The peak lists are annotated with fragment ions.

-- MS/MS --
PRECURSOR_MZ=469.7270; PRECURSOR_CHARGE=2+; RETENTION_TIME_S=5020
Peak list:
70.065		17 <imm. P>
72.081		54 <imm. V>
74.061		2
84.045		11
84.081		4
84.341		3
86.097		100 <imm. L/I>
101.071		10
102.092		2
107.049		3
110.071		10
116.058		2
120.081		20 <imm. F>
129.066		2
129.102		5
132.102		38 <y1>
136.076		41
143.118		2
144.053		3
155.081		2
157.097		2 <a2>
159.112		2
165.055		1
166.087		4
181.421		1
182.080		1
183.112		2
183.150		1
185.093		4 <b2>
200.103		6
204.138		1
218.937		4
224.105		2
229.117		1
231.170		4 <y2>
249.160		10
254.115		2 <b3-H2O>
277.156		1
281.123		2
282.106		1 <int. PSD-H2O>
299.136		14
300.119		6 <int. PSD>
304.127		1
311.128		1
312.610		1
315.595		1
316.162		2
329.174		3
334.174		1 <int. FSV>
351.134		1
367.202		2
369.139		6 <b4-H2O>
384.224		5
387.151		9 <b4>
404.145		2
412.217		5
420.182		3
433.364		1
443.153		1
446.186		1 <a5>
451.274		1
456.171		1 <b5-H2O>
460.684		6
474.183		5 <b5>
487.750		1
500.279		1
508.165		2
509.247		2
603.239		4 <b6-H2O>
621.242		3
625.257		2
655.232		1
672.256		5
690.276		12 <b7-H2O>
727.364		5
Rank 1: SPSDSFSVL
Assignment confidence: 0.99
Chemical formula: C41H63N9O16 | Calculated mass: 937.4393 Da | Precursor error: +0.2 ppm | Intensity explained: 57% | Backbone bonds with an ion: 5 of 8 | Organism: Homo sapiens | Measured neutral mass: 937.439 Da

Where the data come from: Source organism: Homo sapiens. Sample conditions: extract: MHC class I immunoprecipitated peptides. The samples were not digested with a protease. The instrument was orbitrap.